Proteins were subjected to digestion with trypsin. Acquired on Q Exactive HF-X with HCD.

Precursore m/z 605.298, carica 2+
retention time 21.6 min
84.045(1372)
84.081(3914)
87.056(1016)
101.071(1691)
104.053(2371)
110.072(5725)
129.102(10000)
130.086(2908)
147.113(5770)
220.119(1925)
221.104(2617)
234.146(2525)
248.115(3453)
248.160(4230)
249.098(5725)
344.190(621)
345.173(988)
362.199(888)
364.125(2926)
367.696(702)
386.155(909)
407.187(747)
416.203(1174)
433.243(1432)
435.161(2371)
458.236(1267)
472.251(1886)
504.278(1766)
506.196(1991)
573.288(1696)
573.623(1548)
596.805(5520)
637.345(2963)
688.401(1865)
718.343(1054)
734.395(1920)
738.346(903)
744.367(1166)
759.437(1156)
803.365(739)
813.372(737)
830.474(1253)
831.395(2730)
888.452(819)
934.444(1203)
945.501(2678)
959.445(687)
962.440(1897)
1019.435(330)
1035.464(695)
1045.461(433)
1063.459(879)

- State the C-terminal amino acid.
  That is lysine (K).

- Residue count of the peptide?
  A total of 11 residues.

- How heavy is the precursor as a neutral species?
  The expression (m/z − 1.00728) × 2 evaluates to 1208.581 Da.

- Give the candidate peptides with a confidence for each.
  SRLDTGNSMTK (99%)

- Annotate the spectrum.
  [(147.113, "y1"), (248.160, "y2"), (738.346, "y7"), (472.251, "b4"), (744.367, "b7"), (831.395, "b8"), (416.203, "b8^2+"), (962.440, "b9"), (129.102, "y1-H2O"), (130.086, "y1-NH3"), (1045.461, "b10-H2O"), (934.444, "a9"), (84.081, "imm. K-NH3"), (87.056, "imm. N"), (104.053, "imm. M")]

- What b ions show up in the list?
  b4, b7, b8 and b9.

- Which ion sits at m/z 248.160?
  m/z: 248.160 | Ion: y2 | Description: the last 2 residues (TK), charge 1+